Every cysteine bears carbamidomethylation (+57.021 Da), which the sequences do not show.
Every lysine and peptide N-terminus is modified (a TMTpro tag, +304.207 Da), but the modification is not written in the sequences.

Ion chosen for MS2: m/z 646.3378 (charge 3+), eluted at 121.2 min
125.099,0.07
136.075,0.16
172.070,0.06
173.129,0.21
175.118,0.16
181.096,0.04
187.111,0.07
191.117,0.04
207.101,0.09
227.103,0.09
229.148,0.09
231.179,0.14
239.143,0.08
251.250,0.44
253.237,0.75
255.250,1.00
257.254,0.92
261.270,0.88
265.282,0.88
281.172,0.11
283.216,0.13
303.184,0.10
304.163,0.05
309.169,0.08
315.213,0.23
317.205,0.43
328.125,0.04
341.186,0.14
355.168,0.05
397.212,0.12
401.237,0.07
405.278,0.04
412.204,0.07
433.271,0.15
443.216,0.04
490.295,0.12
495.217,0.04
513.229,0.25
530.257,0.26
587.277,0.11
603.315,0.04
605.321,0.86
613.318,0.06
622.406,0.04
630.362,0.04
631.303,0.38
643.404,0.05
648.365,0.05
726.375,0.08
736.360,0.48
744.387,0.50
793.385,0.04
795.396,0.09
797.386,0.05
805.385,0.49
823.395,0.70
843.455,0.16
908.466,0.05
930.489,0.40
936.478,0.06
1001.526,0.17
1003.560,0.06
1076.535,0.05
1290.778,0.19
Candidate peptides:
#1 QGDMSLASVLTPEER: 99%
PTMs: only the fixed ones
Formula: C75[13C]7H138N20[15N]2O29S
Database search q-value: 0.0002
Protein match: EPM2A-interacting protein 1 (Epm2aip1, G3HTA6)
Observed mass: 1935.992 Da
Ion assignments:
y1	175.118
y2	304.163
internal-SVLT	401.237
a1	405.278
b1	433.271
b2	490.295
y4-NH3	513.229
y4	530.257
b3	605.321
y5	631.303
y6-H2O	726.375
b4	736.360
y6	744.387
a5	795.396
b5-H2O	805.385
b5	823.395
y7	843.455
y8	930.489
b6	936.478
y9	1001.526
b8-H2O	1076.535

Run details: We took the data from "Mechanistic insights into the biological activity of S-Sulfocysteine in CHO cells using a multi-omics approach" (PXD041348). The sample under study is from Cricetulus griseus. Sample conditions: run type: fraction series; strain: CHO-K1 GS; material: cells; extract: tryptic peptides, high pH reversed-phase fraction; fraction: fraction 2. Digest: trypsin. MS/MS acquired on timsTOF Pro.